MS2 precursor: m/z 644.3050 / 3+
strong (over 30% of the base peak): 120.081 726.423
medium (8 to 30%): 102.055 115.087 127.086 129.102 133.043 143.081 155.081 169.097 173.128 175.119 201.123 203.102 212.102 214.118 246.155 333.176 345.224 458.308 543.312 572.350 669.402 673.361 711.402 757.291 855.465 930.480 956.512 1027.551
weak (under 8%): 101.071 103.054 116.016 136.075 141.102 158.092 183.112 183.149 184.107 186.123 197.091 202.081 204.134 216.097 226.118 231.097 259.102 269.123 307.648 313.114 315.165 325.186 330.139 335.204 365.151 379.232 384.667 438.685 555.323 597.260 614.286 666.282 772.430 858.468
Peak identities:
  102.055 imm E
  115.087 a2
  120.081 imm F
  127.086 GP-CO internal
  133.043 imm C(cam)
  143.081 b2
  155.081 GP internal
  158.092 y1-NH3
  175.119 y1
  184.107 PN-CO internal
  203.102 TE-CO internal
  212.102 PN internal
  226.118 KD[Dehydrated] internal
  231.097 TE internal
  246.155 y2
  269.123 GPN internal
  315.165 ADK internal
  325.186 PNL internal
  335.204 y6²⁺
  345.224 y3
  458.308 y4
  555.323 y5-NH3
  572.350 y5
  597.260 b6
  669.402 y6
  726.423 y7
  757.291 b7
  855.465 y8
  956.512 y9
  1027.551 y10
Interpretation: AADKD[Dehydrated]NC[Carbamidomethyl]FATEGPNLVAR
How sure: 0.45
Other contenders: AAD[Dehydrated]KDNC[Carbamidomethyl]FATEGPNLVAR - 0.45; none of these - 0.10
Too few site-determining ions to place the modification firmly.
Species: Rattus norvegicus; Precursor neutral mass: 1929.893 Da

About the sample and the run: The sample was obtained from Rattus norvegicus. The proteins underwent trypsin digestion.